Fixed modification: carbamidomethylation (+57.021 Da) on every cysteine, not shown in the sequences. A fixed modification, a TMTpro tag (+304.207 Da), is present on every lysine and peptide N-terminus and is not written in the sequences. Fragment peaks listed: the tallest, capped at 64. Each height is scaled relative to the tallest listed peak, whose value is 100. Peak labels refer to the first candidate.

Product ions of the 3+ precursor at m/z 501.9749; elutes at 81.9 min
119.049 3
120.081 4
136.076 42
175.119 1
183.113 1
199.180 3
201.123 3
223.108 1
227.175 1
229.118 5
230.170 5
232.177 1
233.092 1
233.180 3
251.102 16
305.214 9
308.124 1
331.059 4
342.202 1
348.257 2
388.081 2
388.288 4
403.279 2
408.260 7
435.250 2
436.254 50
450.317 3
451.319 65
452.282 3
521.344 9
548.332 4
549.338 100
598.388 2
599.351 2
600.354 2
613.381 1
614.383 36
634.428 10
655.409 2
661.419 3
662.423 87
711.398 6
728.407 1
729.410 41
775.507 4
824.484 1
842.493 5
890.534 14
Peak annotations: 136.076: Y immonium, 199.180: internal LL-CO, 201.123: internal ID-CO, 227.175: internal LL, 229.118: internal ID, 305.214: intact tag, 342.202: internal LID, 408.260: a1, 436.254: b1, 451.319: y1, 521.344: a2, 549.338: b2, 614.383: y2, 634.428: a3, 662.423: b3, 711.398: y3-H2O, 729.410: y3, 775.507: b4, 824.484: y4-H2O, 842.493: y4, 890.534: b5
Ranked matches:
1. MLLIDYK (almost certain, 99%)
Molecular formula: C58[13C]14H120N10[15N]4O17S
Monoisotopic mass: 1502.9028 Da
Error: +0.1 ppm
Share of listed intensity explained: 87%
Bond coverage: 6 of 6
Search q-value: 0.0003
From protein: Plexin-A4 (Plxna4, D3ZES7)
Position in protein: 116-122
Stretches of unproven order: none

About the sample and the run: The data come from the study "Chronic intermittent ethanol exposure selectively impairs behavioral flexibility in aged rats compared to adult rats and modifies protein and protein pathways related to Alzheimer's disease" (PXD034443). The sample was sourced from Rattus norvegicus. Experimental condition: material: hippocampus; time: young adult (8 weeks old at start); tmt mix: ethanol gavage and water gavage rats; fraction: 18. Protein cleavage by trypsin. Acquisition was done on Q Exactive HF.